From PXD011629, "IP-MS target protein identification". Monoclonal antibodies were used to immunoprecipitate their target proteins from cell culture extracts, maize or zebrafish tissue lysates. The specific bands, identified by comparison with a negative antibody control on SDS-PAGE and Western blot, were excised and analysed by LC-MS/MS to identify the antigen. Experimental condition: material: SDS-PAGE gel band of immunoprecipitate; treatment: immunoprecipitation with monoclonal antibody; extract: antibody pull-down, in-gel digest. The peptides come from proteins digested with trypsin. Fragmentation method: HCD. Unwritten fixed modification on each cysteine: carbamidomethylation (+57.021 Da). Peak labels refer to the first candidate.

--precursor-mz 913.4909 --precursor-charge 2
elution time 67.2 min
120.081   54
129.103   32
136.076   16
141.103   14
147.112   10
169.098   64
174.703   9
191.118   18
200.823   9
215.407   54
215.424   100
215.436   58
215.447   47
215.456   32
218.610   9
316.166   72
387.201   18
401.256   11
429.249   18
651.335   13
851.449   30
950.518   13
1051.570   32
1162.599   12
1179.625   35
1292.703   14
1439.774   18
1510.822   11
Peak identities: 147.112 = y1 +K | 651.335 = y5 | 851.449 = y7 +SL | 950.518 = y8 +V | 1051.570 = y9 +T | 1179.625 = y10 +Q | 1292.703 = y11 +L | 1439.774 = y12 +F | 1510.822 = y13 +A | 316.166 = b3 +AFP | 387.201 = b4 +A | 129.103 = y1-H2O | 1162.599 = y10-NH3 | 191.118 = a2 | 141.103 = PA-CO internal | 169.098 = PA internal | 429.249 = PAFL internal | 120.081 = imm(F)
Candidate sequences:
#1 AFPAFLQTVSLEDFLK (95%)
Modified residues: none
Formula: C88H132N18O24
Monoisotopic mass: 1824.9662 Da
Precursor mass error: +0.6 ppm
Share of listed intensity explained: 58%
Bonds covered: 9 of 15
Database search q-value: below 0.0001
Organism: Homo sapiens
Neutral mass: 1824.967 Da
Residues whose order the peaks leave open: A1-P3, S10-L11, E12-L15